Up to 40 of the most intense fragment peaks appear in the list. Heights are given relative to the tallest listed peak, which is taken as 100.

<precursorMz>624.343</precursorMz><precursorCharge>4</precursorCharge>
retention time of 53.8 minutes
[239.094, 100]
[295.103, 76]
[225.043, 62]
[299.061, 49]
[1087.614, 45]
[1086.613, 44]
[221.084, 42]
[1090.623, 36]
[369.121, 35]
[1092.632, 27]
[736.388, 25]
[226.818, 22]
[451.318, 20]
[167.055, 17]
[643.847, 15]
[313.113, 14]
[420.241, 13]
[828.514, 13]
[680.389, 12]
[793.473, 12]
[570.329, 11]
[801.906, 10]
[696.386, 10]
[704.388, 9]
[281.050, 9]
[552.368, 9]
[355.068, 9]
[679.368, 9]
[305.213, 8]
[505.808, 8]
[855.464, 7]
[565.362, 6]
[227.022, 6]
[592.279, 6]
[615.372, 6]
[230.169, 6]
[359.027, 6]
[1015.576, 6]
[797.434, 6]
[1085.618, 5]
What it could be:
- (tmtpro)-K(tmtpro)GTDEM(ox)ANMVIDNK(tmtpro) - high
Modified residues: a TMTpro tag on the N-terminus, a TMTpro tag on K1, oxidation on M6 and a TMTpro tag on K14 | Calculated monoisotopic mass: 2493.3389 Da | Matched intensity: 16% | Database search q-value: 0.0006 | Species: Bdellovibrio bacteriovorus | Measured neutral mass: 2493.343 Da
Assigned peaks:
736.388	b8++
451.318	y1
643.847	b6++
680.389	y3
793.473	y4
570.329	b5++
801.906	b9++
679.368	b7++
305.213	intact tag
505.808	b4++
565.362	y2

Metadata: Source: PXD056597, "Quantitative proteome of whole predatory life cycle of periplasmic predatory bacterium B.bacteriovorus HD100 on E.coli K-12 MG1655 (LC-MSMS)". In terms of species, the sample is from Bdellovibrio bacteriovorus HD100. Experimental condition: strain: HD100 and K-12 MG1655; material: cell pellet; genotype: wild type; medium: Ca/HEPES buffer. Digested with trypsin. MS used: Orbitrap Fusion Lumos.